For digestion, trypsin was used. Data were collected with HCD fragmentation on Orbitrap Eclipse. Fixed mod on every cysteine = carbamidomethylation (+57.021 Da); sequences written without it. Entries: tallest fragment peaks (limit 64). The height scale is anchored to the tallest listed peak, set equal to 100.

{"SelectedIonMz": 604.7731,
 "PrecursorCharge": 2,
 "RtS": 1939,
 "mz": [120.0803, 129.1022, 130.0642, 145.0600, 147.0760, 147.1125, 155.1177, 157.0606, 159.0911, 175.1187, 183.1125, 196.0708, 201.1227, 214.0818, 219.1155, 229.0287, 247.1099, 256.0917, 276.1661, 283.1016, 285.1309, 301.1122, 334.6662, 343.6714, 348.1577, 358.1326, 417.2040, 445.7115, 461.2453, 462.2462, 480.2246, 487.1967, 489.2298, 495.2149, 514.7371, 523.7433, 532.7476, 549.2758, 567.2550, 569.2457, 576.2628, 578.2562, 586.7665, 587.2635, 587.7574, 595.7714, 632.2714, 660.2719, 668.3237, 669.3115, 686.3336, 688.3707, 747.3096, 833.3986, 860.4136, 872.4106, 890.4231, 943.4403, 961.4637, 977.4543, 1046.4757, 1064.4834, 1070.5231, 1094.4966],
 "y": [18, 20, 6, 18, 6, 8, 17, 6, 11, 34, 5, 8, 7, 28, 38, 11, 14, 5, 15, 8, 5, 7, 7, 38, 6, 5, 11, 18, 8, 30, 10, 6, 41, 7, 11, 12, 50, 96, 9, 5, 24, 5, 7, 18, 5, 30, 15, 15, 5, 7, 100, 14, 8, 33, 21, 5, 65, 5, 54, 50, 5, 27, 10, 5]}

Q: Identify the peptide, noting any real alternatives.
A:
* GSSSGFHSWTR [0.99]

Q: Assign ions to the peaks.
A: 120.0803 is Imm-F, 145.0600 is b2, 159.0911 is Imm-W, 175.1187 is y1, 214.0818 is b3-H2O, 276.1661 is y2, 285.1309 is int. FH, 301.1122 is b4-H2O, 334.6662 is y5-H2O^2, 343.6714 is y5^2, 358.1326 is b5-H2O, 417.2040 is y6^2, 445.7115 is y7^2, 462.2462 is y3, 480.2246 is y8-H2O^2, 489.2298 is y8^2, 523.7433 is y9-H2O^2, 532.7476 is y9^2, 549.2758 is y4, 567.2550 is y10-H2O^2, 576.2628 is y10^2, 595.7714 is precursor-H2O^2, 632.2714 is a7, 660.2719 is b7, 668.3237 is y5-H2O, 669.3115 is y5-NH3, 686.3336 is y5, 747.3096 is b8, 833.3986 is y6, 872.4106 is y7-H2O, 890.4231 is y7, 977.4543 is y8, 1046.4757 is y9-H2O, 1064.4834 is y9

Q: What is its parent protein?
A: Neurofilament heavy polypeptide (NEFH, P12036), residues 42 to 52.

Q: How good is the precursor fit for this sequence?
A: The mass error is -4.5 ppm, as the calculated m/z is 604.7758.